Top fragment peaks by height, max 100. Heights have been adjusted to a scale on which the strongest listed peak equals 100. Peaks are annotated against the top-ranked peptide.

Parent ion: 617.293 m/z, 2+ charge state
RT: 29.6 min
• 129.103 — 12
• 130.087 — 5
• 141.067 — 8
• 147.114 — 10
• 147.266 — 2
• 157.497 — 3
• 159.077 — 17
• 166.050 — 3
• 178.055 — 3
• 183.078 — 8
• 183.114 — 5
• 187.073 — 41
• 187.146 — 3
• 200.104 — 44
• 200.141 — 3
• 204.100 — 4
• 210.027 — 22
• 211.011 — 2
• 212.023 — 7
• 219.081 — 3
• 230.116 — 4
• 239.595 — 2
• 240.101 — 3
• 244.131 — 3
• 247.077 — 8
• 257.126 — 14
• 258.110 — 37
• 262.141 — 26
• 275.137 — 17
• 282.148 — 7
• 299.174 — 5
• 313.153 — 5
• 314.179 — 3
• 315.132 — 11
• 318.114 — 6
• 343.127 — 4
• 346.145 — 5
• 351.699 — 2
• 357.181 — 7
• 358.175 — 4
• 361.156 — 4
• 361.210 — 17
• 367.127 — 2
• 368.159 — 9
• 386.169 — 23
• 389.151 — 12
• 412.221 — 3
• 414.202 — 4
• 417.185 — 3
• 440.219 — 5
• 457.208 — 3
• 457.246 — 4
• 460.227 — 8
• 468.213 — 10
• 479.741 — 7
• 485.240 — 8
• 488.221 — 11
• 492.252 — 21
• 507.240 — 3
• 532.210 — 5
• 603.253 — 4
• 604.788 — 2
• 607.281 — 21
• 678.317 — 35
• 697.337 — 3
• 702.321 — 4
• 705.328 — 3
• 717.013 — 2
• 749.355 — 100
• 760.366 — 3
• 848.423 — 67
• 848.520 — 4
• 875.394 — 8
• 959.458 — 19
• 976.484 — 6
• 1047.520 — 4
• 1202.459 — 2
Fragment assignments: y1 +K 147.11, y2 +D 262.14, y3 +V 361.21, y4 +M 492.25, y5 +D 607.28, y6 +A 678.32, y7 +A 749.36, y8 +V 848.42, y9 +Q 976.48, y10 +A 1047.52, b2 +AD 187.07, b3 +A 258.11, b4 +Q 386.17, b5 +V 485.24, y1-H2O 129.10, y1-NH3 130.09, y2-H2O 244.13, y9-NH3 959.46, y9-H2O^2 479.74, b3-H2O 240.10, b4-H2O 368.16, b5-NH3 468.21, a2 159.08, a3 230.12, a4 358.18, a5 457.25, internal AQ 200.10, internal DM-CO 219.08, internal DM 247.08, internal AQV 299.17, internal DAQ 315.13, internal ADM 318.11, internal DMV 346.15, internal VAAD 357.18, internal AADM 389.15, internal DAQV 414.20, internal ADMV 417.19
Best candidate: ADAQVAADMVDK [near certain, 99%]
PTMs: none
Theoretical neutral mass: 1232.5707 Da
Explained intensity: 75%
Backbone bonds with an ion: 10 of 11
Residues whose order the peaks leave open: A1-D2

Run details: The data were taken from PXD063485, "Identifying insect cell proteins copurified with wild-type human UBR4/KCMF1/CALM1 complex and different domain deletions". Species of origin: Trichoplusia ni. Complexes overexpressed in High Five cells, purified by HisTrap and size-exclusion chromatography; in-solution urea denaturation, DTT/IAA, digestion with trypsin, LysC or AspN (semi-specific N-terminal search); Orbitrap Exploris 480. Sample conditions: strain: High Five cells; material: purified recombinant human UBR4/KCMF1/CALM1 complex with copurified insect proteins; extract: HisTrap affinity and size-exclusion purification. The digestion used trypsin. The instrument was Orbitrap Exploris 480, and the fragmentation method was HCD.